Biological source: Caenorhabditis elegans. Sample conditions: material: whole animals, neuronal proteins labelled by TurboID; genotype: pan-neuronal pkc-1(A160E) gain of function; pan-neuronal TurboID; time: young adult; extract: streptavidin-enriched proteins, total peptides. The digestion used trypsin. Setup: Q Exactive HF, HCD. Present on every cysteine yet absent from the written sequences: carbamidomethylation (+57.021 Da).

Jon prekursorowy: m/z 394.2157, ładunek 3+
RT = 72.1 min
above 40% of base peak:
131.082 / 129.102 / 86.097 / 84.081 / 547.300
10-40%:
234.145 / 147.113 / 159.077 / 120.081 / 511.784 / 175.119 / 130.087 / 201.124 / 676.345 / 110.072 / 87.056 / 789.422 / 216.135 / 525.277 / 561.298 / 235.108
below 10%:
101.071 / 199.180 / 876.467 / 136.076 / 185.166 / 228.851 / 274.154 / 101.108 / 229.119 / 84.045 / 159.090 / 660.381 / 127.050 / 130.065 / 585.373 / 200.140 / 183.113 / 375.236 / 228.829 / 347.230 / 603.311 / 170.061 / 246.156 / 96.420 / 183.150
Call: SASADRFVLSK
Reliability: 0.99
Molecular formula: C51H85N15O17
Monoisotopic mass: 1179.6248 Da
Precursor mass error: +0.4 ppm
Share of listed intensity explained: 74%
Bonds covered: 6 of 10
From protein: transketolase (tkt-1, O17759)
Location: 61-71
Measured neutral mass: 1179.625 Da
Annotation:
- 84.081: imm. K-NH3
- 86.097: imm. L/I
- 101.108: imm. K
- 120.081: imm. F
- 129.102: y1-H2O
- 130.087: y1-NH3
- 131.082: a2
- 147.113: y1
- 159.077: b2
- 183.113: int. LS-H2O
- 201.124: int. LS
- 216.135: y2-H2O
- 234.145: y2
- 347.230: y3
- 375.236: y6++
- 511.784: y9++
- 547.300: y10++